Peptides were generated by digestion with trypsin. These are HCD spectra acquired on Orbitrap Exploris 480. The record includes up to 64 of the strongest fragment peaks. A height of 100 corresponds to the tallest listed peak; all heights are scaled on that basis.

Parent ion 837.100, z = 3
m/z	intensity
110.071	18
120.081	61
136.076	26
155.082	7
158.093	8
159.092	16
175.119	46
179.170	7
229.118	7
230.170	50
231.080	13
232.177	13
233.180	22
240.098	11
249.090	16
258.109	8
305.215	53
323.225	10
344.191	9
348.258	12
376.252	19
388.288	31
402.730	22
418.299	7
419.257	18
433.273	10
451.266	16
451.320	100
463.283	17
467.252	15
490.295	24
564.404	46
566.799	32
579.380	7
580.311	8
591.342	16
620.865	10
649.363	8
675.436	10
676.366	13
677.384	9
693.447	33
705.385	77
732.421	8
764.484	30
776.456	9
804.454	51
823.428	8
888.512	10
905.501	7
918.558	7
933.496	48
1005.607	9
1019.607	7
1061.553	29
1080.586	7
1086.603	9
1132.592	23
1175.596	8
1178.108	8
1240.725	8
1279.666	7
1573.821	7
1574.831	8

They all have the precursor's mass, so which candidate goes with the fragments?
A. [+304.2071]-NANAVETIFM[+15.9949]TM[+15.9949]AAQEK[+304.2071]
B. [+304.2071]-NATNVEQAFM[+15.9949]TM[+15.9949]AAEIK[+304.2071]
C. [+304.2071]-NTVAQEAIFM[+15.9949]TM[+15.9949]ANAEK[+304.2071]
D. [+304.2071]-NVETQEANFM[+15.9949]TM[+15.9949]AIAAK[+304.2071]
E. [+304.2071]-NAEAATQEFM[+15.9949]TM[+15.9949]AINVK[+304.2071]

The answer is B. Matched ions (b and y): 3 for A, 13 for B, 2 for C, 2 for D and 3 for E.

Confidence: 0.99
Fragment annotation: 451.32 = y1; 705.39 = b4; 120.08 = imm(F); 305.22 = whole tag; 804.45 = b5; 933.50 = b6; 564.40 = y2; 693.45 = y3; 764.48 = y4; 1061.55 = b7; 490.30 = b2; 1132.59 = b8; 419.26 = b1; 591.34 = b3; 249.09 = int(M[+15.9949]T); 231.08 = int(M[+15.9949]T-H2O); 240.10 = int(EQ-H2O); 675.44 = y3-H2O; 776.46 = a5; 258.11 = int(EQ); 905.50 = a6; 1019.61 = y7-CH4SO; 1279.67 = b9; 918.56 = y6-CH4SO; 229.12 = int(VE)